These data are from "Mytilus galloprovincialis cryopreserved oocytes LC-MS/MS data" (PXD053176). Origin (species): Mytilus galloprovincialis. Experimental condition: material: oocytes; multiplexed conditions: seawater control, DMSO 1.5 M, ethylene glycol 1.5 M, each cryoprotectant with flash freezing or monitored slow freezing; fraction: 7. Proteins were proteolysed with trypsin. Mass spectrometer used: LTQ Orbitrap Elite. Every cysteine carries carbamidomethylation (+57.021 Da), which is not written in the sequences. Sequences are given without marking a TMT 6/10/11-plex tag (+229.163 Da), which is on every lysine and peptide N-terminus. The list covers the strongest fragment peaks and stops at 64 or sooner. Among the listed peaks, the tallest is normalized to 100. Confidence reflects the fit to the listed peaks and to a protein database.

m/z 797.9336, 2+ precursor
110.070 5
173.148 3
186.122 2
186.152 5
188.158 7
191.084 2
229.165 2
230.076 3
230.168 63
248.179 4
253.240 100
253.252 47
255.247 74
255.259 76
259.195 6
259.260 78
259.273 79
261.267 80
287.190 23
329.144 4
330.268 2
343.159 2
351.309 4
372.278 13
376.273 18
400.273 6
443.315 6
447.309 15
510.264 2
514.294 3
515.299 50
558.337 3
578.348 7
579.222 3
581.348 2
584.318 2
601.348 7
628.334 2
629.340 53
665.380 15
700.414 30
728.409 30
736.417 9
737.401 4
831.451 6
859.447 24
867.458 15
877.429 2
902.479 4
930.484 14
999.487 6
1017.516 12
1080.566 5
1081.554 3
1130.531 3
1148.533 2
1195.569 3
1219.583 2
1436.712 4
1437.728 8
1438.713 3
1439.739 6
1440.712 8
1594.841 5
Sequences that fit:
#1 GLDNVMASMAK	99%
Molecular formula: C62[13C]8H121N15[15N]2O20S2
Theoretical neutral mass: 1593.8624 Da
Explained intensity: 40%
Bonds covered: 10 of 10
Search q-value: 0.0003
Protein match: Long-chain-acyl-CoA dehydrogenase (MGAL_10B011038, A0A8B6FHR5)
Protein positions: 425-435
Observed mass: 1593.853 Da
Annotated peaks:
y1	376.273
y2	447.309
y3	578.348
y4	665.380
y5	736.417
y6	867.458
y8	1080.566
b1	287.190
b2	400.273
b3	515.299
b4	629.340
b5	728.409
b6	859.447
b7	930.484
b8	1017.516
b10	1219.583
a1	259.195
a2	372.278
a4	601.348
a5	700.414
a6	831.451
int DNV	329.144
int LDN	343.159
whole tag	230.168